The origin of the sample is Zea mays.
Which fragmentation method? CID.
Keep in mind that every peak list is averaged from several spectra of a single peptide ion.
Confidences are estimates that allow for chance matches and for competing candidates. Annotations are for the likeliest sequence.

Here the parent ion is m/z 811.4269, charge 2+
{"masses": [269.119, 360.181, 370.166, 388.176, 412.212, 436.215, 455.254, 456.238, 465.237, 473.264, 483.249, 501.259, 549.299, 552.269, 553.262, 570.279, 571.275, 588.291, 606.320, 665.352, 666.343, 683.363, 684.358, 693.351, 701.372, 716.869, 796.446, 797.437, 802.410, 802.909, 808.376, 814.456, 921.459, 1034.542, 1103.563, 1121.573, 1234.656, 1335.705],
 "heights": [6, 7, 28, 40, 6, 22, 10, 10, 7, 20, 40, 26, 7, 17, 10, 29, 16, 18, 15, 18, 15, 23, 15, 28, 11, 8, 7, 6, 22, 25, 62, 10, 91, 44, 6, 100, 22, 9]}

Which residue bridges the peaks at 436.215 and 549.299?
The match is leucine or isoleucine (L/I): gap 113.084, residue mass 113.084.

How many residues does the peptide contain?
It has 16 residues.

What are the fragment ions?
436.215 [y4]; 549.299 [y5 +I]; 606.320 [y6 +G]; 693.351 [y7 +S]; 808.376 [y8 +D]; 921.459 [y9 +I]; 1034.542 [y10 +I]; 1121.573 [y11 +S]; 1234.656 [y12 +L]; 1335.705 [y13 +T]; 388.176 [b4]; 501.259 [b5 +L]; 588.291 [b6 +S]; 701.372 [b7 +I]; 814.456 [b8 +I]; 1103.563 [y11-H2O]; 716.869 [y14-NH3++]; 269.119 [b3-H2O]; 370.166 [b4-H2O]; 483.249 [b5-H2O]; 570.279 [b6-H2O]; 683.363 [b7-H2O]; 796.446 [b8-H2O]; 797.437 [b8-NH3]; 360.181 [a4]; 473.264 [a5]; 802.410 [precursor-H2O++]; 802.909 [precursor-NH3++]; 571.275 [b6-H2O 13C]; 684.358 [b7-H2O 13C]

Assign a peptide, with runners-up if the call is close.
ATNTLSIIDSGIGMTK [99%]